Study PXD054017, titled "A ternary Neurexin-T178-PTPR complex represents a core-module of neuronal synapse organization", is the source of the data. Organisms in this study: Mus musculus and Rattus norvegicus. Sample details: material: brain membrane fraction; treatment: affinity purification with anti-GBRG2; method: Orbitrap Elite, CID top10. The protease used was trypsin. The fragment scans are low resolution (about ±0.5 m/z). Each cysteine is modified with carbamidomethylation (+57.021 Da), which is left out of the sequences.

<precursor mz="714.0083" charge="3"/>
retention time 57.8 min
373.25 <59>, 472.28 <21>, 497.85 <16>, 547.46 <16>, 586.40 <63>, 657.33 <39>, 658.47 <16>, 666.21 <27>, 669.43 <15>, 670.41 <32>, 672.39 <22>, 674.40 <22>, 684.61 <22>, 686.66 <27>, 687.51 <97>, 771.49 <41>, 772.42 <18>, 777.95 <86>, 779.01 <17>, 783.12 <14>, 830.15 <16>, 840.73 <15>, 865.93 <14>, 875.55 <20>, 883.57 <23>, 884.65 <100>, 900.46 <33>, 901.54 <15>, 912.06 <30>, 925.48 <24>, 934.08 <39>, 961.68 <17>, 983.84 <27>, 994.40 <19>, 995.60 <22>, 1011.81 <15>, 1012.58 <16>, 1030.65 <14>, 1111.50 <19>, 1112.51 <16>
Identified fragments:
  373.25 y3 +VVR
  472.28 y4 +V
  586.40 y5 +N
  657.33 y6 +A
  771.49 y7 +N
  900.46 y8 +E
  912.06 y16^2
  961.68 y17^2 +V
  925.48 b8
  1111.50 b10 +SV
  777.95 b14^2
  884.65 b16^2 +NV
  934.08 b17^2 +V
  994.40 b9-H2O
  497.85 b9-H2O^2
  547.46 b10-H2O^2
  875.55 b16-H2O^2
  658.47 y6 13C
  772.42 y7 13C
  901.54 y8 13C
  1112.51 b10 13C
Call: FAVFCNGESVEENANVVVR
Chance of being right: 0.99
Chemical formula: C92H142N26O31S
Theoretical neutral mass: 2139.0055 Da
Matched intensity: 61%
Neutral mass: 2139.003 Da
Order not shown by the fragments: F1-A2, F4-E8, S9-V10, V18-R19